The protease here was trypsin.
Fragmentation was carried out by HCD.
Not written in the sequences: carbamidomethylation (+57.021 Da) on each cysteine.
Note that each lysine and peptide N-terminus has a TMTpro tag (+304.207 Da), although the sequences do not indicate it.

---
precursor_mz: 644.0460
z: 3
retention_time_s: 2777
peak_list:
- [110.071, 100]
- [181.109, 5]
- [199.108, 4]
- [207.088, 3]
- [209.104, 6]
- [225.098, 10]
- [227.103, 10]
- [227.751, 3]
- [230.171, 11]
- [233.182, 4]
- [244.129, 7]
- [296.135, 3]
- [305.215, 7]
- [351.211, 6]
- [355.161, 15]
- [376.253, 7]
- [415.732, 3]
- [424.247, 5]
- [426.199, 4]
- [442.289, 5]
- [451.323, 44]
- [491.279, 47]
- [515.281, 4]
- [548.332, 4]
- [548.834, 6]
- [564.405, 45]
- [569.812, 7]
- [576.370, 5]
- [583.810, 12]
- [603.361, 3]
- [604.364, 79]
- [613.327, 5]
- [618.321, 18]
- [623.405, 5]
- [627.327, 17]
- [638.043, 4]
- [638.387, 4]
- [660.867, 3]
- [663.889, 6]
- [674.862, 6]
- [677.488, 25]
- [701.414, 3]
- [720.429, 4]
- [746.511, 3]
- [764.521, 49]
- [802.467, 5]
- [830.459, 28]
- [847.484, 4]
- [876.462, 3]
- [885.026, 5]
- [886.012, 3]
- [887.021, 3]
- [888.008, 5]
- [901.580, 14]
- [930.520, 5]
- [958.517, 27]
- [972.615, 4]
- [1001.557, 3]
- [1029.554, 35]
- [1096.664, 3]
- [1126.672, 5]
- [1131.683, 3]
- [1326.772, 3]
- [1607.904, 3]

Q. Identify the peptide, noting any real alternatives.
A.
- ADLPEQAHSIIK (prob. 0.99)

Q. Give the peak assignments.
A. 110.07 [imm(H)], 181.11 [AH-28 internal], 199.11 [PE-28 internal], 207.09 [HS-18 internal], 209.10 [AH internal], 225.10 [HS internal], 227.10 [PE internal], 296.14 [AHS internal], 305.22 [cleaved tag], 355.16 [PEQ internal], 376.25 [b1], 426.20 [PEQA internal], 442.29 [y5-18(2+)], 451.32 [y1], 491.28 [b2], 564.41 [y2], 576.37 [a3], 583.81 [b8(2+)], 604.36 [b3], 618.32 [b9-18(2+)], 627.33 [b9(2+)], 638.04 [precursor-18(3+)], 663.89 [y9(2+)], 674.86 [b10-18(2+)], 677.49 [y3], 701.41 [b4], 720.43 [y10(2+)], 746.51 [y4-18], 764.52 [y4], 802.47 [a5], 830.46 [b5], 901.58 [y5], 930.52 [a6], 958.52 [b6], 972.62 [y6], 1001.56 [a7], 1029.55 [b7], 1326.77 [y9]

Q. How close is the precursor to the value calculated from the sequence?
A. Calculation gives m/z 644.0466, hence an error of -1.0 ppm.

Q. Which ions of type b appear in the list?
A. b1, b2, b3, b4, b5, b6, b7, b8 and b9.

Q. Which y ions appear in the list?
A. y1, y2, y3, y4, y5, y6, y9 and y10.

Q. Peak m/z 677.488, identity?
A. m/z 677.488 represents y3, namely the last 3 residues (IIK), charge 1+.